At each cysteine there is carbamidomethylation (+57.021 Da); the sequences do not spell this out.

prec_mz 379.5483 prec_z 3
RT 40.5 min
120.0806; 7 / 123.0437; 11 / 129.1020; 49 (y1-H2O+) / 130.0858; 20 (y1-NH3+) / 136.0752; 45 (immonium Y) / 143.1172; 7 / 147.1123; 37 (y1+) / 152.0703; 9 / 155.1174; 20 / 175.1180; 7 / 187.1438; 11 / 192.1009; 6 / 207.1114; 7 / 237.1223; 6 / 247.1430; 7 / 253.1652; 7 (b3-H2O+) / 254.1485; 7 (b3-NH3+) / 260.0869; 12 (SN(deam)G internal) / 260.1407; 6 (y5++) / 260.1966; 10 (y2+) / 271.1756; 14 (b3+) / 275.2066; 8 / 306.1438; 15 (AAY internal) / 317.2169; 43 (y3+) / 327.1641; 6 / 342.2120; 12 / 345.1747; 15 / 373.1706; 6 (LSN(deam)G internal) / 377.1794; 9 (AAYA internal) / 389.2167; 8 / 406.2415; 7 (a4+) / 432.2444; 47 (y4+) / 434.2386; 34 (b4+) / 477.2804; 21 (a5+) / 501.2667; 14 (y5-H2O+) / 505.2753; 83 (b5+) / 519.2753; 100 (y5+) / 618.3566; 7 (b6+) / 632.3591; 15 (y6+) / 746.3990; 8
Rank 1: KAAYALSN(deam)GLK [0.99]
Theoretical neutral mass: 1135.6237 Da
Mass error: -0.6 ppm
Bonds covered: 8 of 10
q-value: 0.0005
Neutral mass: 1135.623 Da

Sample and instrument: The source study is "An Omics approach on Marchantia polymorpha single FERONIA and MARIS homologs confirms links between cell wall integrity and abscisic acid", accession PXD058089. Species of origin: Marchantia polymorpha. Sample details: run type: fraction series; material: thallus with rhizoids; pooled conditions: Tak-1, Tak-2, Mpfer-1, Mpmri-1; extract: strong cation exchange fractionation; fraction: SCX fraction 8. Digestion protease: trypsin. Tandem mass spectra were obtained on Q Exactive Plus by means of HCD fragmentation.